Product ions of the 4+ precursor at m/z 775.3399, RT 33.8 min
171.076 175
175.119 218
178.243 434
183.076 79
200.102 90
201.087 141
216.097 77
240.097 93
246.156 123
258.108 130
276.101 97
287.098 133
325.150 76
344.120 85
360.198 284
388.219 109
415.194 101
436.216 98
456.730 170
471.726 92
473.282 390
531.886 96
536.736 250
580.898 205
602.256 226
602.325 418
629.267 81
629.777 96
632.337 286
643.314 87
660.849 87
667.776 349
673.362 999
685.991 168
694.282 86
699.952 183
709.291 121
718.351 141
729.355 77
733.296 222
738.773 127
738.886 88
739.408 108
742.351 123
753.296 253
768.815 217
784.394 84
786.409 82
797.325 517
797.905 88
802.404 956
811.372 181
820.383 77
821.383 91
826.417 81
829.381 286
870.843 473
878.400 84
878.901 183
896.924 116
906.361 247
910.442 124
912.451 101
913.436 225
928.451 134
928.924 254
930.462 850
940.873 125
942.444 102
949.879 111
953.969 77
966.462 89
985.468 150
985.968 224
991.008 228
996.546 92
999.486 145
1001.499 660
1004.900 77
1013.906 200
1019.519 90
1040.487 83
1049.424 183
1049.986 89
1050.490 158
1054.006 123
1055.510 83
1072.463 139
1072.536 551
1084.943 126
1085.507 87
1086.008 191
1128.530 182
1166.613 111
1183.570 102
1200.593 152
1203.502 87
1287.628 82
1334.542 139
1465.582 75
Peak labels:
* 175.12 = y1 +R
* 246.16 = y2 +A
* 360.20 = y3 +N
* 473.28 = y4 +I
* 602.33 = y5 +E
* 673.36 = y6 +A
* 802.40 = y7 +E
* 930.46 = y8 +Q
* 1001.50 = y9 +A
* 1072.54 = y10 +A
* 1200.59 = y11 +Q
* 1287.63 = y12 +S
* 643.31 = b5
* 829.38 = b7 +AD
* 415.19 = b7^2
* 1072.46 = b9 +QD
* 536.74 = b9^2
* 1203.50 = b10 +M
* 602.26 = b10^2
* 1334.54 = b11 +M
* 667.78 = b11^2
* 1465.58 = b12 +M
* 733.30 = b12^2
* 768.82 = b13^2 +A
* 797.33 = b14^2 +G
* 531.89 = b14^3
* 870.84 = b15^2 +M[Oxidation]
* 580.90 = b15^3
* 906.36 = b16^2 +A
* 949.88 = b17^2 +S
* 1013.91 = b18^2 +Q
* 1049.42 = b19^2 +A
* 699.95 = b19^3
* 1084.94 = b20^2 +A
* 784.39 = y7-H2O
* 912.45 = y8-H2O
* 913.44 = y8-NH3
* 456.73 = y8-H2O^2
* 1055.51 = y10-NH3
* 1183.57 = y11-NH3
* 811.37 = b7-H2O
* 940.87 = b17-H2O^2
* 1004.90 = b18-H2O^2
* 183.08 = int EA-H2O
* 200.10 = int QA
* 201.09 = int EA
* 216.10 = int SQ
* 240.10 = int QE-H2O
* 258.11 = int QE
* 276.10 = int AGM[Oxidation]
Ranked matches:
1) RKQDDADQDMMMAGM[Oxidation]ASQAAQEAEINAR [almost certain, 99%]
PTMs: oxidation on M15
Elemental formula: C120H200N40O48S4
Precursor mass error: -0.5 ppm
Matched intensity: 65%
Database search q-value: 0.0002

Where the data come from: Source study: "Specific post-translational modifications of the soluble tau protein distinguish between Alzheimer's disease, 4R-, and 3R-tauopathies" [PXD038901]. Sample origin: Homo sapiens. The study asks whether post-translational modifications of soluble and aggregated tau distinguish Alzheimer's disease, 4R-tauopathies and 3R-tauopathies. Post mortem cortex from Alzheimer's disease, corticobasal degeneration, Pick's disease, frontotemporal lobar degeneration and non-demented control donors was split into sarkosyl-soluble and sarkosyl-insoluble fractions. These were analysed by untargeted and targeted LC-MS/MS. Conditions of this sample: material: post mortem brain cortex. Proteins were digested with trypsin. The spectra come from Orbitrap Fusion Lumos, and fragmentation was by HCD.